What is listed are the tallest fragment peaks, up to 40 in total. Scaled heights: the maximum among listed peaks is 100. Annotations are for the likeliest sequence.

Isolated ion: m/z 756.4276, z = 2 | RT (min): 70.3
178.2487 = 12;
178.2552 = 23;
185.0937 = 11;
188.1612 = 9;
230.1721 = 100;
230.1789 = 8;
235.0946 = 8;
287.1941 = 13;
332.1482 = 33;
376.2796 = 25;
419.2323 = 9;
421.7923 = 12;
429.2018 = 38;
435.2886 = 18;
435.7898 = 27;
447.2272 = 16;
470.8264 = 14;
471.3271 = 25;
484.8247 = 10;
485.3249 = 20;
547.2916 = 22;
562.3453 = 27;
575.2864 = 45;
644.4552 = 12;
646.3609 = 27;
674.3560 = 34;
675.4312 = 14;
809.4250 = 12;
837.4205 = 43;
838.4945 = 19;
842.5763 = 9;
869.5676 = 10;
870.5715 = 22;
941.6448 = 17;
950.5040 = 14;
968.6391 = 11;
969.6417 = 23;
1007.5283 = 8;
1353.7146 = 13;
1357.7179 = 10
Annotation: 230.1721 = intact tag, 575.2864 = b3, 837.4205 = b5, 674.3560 = b4, 562.3453 = y3, 646.3609 = a4, 376.2796 = y1, 547.2916 = a3, 838.4945 = y5, 447.2272 = b2, 950.5040 = b6, 675.4312 = y4, 287.1941 = b1, 809.4250 = a5, 419.2323 = a2, 1007.5283 = b7
Interpretation: [TMT6plex]-GC[Carbamidomethyl]QVYIGEK[TMT6plex]
Posterior probability: 99%
Competing matches: none
Mods: a TMT 6/10/11-plex tag on the N-terminus, carbamidomethylation on C2 and a TMT 6/10/11-plex tag on K9; Molecular formula: C61[13C]8H112N14[15N]2O19S; Explained intensity: 52%; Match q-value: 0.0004; Protein's organism: Desulfitobacterium hafniense; Residues whose order the peaks leave open: none

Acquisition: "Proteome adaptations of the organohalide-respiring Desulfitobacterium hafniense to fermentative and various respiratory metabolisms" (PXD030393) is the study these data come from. organism=Desulfitobacterium hafniense DCB-2. Experimental condition: strain: DCB-2; material: cells; extract: OFF-Gel peptide fraction; fraction: 07. Peptides were produced with trypsin as the protease. Fragmentation by HCD; spectra measured on Orbitrap Fusion Lumos.